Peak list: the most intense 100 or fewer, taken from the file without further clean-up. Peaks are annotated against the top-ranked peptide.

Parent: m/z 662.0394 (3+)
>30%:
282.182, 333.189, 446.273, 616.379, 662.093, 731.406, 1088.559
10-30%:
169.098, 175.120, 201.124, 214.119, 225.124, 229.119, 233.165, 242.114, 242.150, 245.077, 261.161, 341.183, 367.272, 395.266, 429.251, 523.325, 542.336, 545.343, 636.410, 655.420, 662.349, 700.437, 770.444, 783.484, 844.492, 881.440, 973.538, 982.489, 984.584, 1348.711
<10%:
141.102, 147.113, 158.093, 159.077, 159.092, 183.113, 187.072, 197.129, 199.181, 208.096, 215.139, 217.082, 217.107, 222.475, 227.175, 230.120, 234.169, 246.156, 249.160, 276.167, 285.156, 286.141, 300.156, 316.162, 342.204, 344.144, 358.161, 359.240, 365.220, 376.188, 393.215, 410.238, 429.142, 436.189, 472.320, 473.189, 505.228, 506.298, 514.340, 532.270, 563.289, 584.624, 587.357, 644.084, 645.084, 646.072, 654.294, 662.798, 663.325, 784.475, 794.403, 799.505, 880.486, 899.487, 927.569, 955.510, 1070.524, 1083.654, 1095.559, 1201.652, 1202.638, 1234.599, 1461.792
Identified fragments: 175.120 [y1 +R] | 276.167 [y2 +T] | 333.189 [y3 +G] | 446.273 [y4 +L] | 545.343 [y5 +V] | 616.379 [y6 +A] | 731.406 [y7 +D] | 844.492 [y8 +I] | 973.538 [y9 +E] | 1088.559 [y10 +D] | 1201.652 [y11 +I] | 1348.711 [y12 +F] | 1461.792 [y13 +I] | 242.150 [b2 +LQ] | 410.238 [b4 +PA] | 523.325 [b5 +I] | 636.410 [b6 +I] | 783.484 [b7 +F] | 158.093 [y1-NH3] | 316.162 [y3-NH3] | 429.251 [y4-NH3] | 225.124 [b2-NH3] | 393.215 [b4-NH3] | 506.298 [b5-NH3] | 141.102 [internal PA-CO] | 159.077 [internal GT] | 169.098 [internal PA] | 187.072 [internal DA] | 199.181 [internal II-CO] | 201.124 [internal ID-CO] | 217.082 [internal DE-CO] | 227.175 [internal II] | 229.119 [internal ID] | 233.165 [internal IF-CO] | 245.077 [internal DE] | 261.161 [internal IF] | 282.182 [internal PAI] | 286.141 [internal DAV] | 300.156 [internal IDA] | 358.161 [internal IDE] | 376.188 [internal FID] | 395.266 [internal PAII] | 473.189 [internal DEID] | 505.228 [internal FIDE] | 542.336 [internal PAIIF] | 655.420 [internal PAIIFI] | 230.120 [internal ID M+1] | 234.169 [internal IF-CO M+1]
Sequence: LQPAIIFIDEIDAVLGTR
Confidence: secure, 99%
Mods: none
Molecular formula: C91H150N22O27
Error: -3.9 ppm
Cleavages seen: 15 of 17
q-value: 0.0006
Protein match: AAA+ ATPase domain-containing protein (SMACR_01825, A0A8S9A5U2)
Protein's organism: Sordaria macrospora
Stretches of unproven order: L1-Q2, P3-A4

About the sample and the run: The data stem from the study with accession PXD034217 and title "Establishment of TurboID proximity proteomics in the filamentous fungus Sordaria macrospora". In terms of species, the sample is from Sordaria macrospora. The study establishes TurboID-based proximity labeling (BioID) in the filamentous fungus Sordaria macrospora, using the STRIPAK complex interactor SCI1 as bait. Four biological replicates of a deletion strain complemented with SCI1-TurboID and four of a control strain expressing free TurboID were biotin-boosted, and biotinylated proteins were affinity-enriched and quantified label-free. Sample details: material: mycelium; medium: Sordaria Westergaard's medium with 50 nM biotin and 40 mg/L arginine; time: 4 days growth; treatment: biotin boost 10 µM, 30 min; extract: biotin affinity purification (Strep-Tactin). Digestion: trypsin. Mass spectrometer: Q Exactive HF. Peaks come from MaxQuant's processed lists, in which most multiply charged fragments are given as 1+.